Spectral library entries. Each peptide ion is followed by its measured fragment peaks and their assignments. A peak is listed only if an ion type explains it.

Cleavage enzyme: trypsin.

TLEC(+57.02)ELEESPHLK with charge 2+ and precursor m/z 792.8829
#1 110.072; 6.0 [imm(H)]
#2 130.087; 4.9 [y1-NH3]
#3 147.113; 8.4 [y1]
#4 187.144; 100.0 [a2]
#5 215.139; 38.0 [b2]
#6 260.196; 6.3 [y2]
#7 272.070; 5.5 [internal-EC(+57.02)-H2O]
#8 290.080; 8.9 [internal-EC(+57.02)]
#9 344.183; 11.2 [b3]
#10 403.169; 9.5 [internal-LEC(+57.02)]
#11 494.310; 29.4 [y4]
#12 581.344; 24.6 [y5]
#13 710.386; 12.2 [y6]
#14 839.437; 30.6 [y7]
#15 952.513; 33.1 [y8]
#16 1081.559; 10.5 [y9]
#17 1241.589; 24.6 [y10]
#18 1370.626; 26.4 [y11]
Match probability: 99%

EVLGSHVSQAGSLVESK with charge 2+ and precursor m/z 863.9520
#1 129.103; 15.8 [y1-H2O]
#2 130.087; 4.8 [y1-NH3]
#3 147.113; 13.3 [y1]
#4 185.166; 3.4 [internal-VL-CO]
#5 201.124; 25.7 [a2]
#6 211.108; 4.1 [b2-H2O]
#7 213.160; 5.0 [internal-VL]
#8 216.134; 12.6 [y2-H2O]
#9 229.118; 22.4 [b2]
#10 234.145; 74.4 [y2]
#11 240.134; 4.0 [internal-LGS-H2O]
#12 258.145; 12.4 [internal-LGS]
#13 282.119; 3.3 [internal-GSH]
#14 324.195; 2.8 [b3-H2O]
#15 342.202; 3.1 [b3]
#16 345.176; 34.3 [y3-H2O]
#17 363.184; 38.4 [y3]
#18 462.257; 31.5 [y4]
#19 486.257; 2.9 [b5]
#20 567.778; 4.9 [b12-H2O(2+)]
#21 575.342; 11.0 [y5]
#22 576.787; 3.9 [b12(2+)]
#23 595.317; 18.1 [a6]
#24 605.301; 21.8 [b6-H2O]
#25 621.329; 20.7 [y12(2+)]
#26 623.314; 36.4 [b6]
#27 662.367; 10.1 [y6]
#28 664.849; 5.7 [y13(2+)]
#29 693.355; 22.7 [y14(2+)]
#30 704.368; 12.8 [b7-H2O]
#31 719.393; 29.6 [y7]
#32 722.385; 37.0 [b7]
#33 740.886; 4.2 [y15-H2O(2+)]
#34 749.903; 24.7 [y15(2+)]
#35 790.433; 24.1 [y8]
#36 799.426; 4.2 [y16(2+)]
#37 809.414; 11.3 [b8]
#38 854.947; 72.1 [prec-H2O(2+)]
#39 901.466; 4.7 [y9-NH3]
#40 918.493; 10.8 [y9]
#41 919.469; 10.9 [b9-H2O]
#42 937.473; 13.1 [b9]
#43 1005.519; 100.0 [y10]
#44 1008.512; 22.3 [b10]
#45 1065.534; 5.3 [b11]
#46 1104.592; 47.0 [y11]
#47 1134.559; 21.7 [b12-H2O]
#48 1152.574; 19.2 [b12]
#49 1241.650; 23.3 [y12]
#50 1247.633; 13.7 [b13-H2O]
#51 1265.646; 21.3 [b13]
#52 1328.681; 11.1 [y13]
#53 1346.697; 4.5 [b14-H2O]
#54 1364.719; 24.8 [b14]
#55 1385.716; 17.2 [y14]
#56 1475.755; 11.0 [b15-H2O]
#57 1493.755; 23.2 [b15]
#58 1580.779; 3.7 [b16]
Match probability: 99%

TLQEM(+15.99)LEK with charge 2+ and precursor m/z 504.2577
#1 74.061; 5.0 [a1]
#2 84.045; 9.6 [imm(E-H2O)]
#3 84.081; 6.8 [imm(K-NH3)]
#4 86.097; 13.7 [imm(L/I)]
#5 101.072; 13.7 [imm(Q)]
#6 129.103; 5.0 [y1-H2O]
#7 130.086; 7.6 [y1-NH3]
#8 147.113; 8.7 [y1]
#9 187.144; 100.0 [a2]
#10 197.128; 2.1 [b2-H2O]
#11 215.139; 13.2 [b2]
#12 242.149; 2.5 [internal-LQ]
#13 258.145; 1.1 [y2-H2O]
#14 276.156; 3.2 [y2]
#15 388.186; 3.9 [y6-H2O(2+)]
#16 389.239; 2.6 [y3]
#17 405.143; 2.4 [internal-QEM(+15.99)]
#18 472.278; 1.1 [y4-CH4SO]
#19 536.272; 3.0 [y4]
#20 601.319; 4.5 [y5-CH4SO]
#21 665.316; 6.5 [y5]
#22 729.381; 6.3 [y6-CH4SO]
#23 776.350; 3.5 [y6-NH3]
#24 793.376; 10.0 [y6]
Match probability: 99%

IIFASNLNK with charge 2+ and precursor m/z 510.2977
#1 84.081; 2.4 [imm(K-NH3)]
#2 86.097; 100.0 [imm(L/I)]
#3 87.056; 1.3 [imm(N)]
#4 120.081; 13.4 [imm(F)]
#5 129.103; 4.3 [y1-H2O]
#6 130.086; 1.3 [y1-NH3]
#7 147.113; 2.2 [y1]
#8 191.118; 3.9 [internal-FA-CO]
#9 199.181; 87.5 [a2]
#10 202.082; 2.0 [internal-SN]
#11 219.112; 3.6 [internal-FA]
#12 227.175; 18.9 [b2]
#13 244.130; 1.5 [y2-NH3]
#14 261.156; 9.6 [y2]
#15 273.119; 1.3 [internal-ASN]
#16 315.166; 1.3 [y6-NH3(2+)]
#17 374.240; 5.3 [b3]
#18 386.204; 1.9 [internal-ASNL]
#19 397.213; 1.2 [y7(2+)]
#20 420.187; 1.9 [internal-FASN]
#21 488.278; 2.3 [y4]
#22 575.315; 10.8 [y5]
#23 646.352; 14.5 [b6]
#24 776.394; 1.7 [y7-NH3]
#25 793.421; 32.1 [y7]
Match probability: 99%